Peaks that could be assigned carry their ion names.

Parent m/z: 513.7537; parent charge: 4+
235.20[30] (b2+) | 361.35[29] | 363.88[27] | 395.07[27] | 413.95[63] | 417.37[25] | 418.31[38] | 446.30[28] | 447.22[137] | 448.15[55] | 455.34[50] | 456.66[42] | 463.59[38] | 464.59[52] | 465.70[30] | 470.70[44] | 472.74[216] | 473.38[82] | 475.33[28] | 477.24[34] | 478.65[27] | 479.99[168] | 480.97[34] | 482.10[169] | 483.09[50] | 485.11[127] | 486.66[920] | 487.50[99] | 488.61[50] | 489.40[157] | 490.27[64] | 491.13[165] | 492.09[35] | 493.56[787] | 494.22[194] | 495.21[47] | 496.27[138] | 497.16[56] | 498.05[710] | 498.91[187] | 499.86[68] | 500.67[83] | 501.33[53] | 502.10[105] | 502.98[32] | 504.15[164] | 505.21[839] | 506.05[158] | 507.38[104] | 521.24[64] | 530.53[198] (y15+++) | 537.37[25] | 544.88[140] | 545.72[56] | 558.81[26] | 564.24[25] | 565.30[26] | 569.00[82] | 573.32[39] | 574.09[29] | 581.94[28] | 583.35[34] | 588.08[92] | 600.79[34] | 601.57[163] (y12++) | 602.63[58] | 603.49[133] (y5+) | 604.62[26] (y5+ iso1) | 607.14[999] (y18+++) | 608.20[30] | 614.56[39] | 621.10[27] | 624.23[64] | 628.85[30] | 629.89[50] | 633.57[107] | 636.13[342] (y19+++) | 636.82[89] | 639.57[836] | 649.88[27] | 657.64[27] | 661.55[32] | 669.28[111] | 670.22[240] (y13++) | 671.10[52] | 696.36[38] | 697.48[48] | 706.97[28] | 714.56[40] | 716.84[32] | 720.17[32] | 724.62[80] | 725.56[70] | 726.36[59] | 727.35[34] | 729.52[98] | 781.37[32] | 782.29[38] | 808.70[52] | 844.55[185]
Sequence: M[+15.9949]SGGDHIHGGTVVGKLEGER
Est. probability: 0.99
Other contenders: none close
Calculated monoisotopic mass: 2050.9854 Da; Intensity explained: 18%; Bond coverage: 6 of 19; Order not shown by the fragments: G3-D5, H6-I7, G9-K15, L16-R20

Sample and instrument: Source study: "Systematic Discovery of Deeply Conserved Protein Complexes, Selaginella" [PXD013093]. Material from Selaginella moellendorffii was analysed. Recorded for this sample: run type: fraction series; material: green tissue; extract: native protein extract, size exclusion chromatography; fraction: SEC fraction 12. The peptides result from digestion with trypsin. The instrument was Orbitrap Fusion Lumos. Low-resolution MS/MS; allow 0.5 m/z on fragment masses.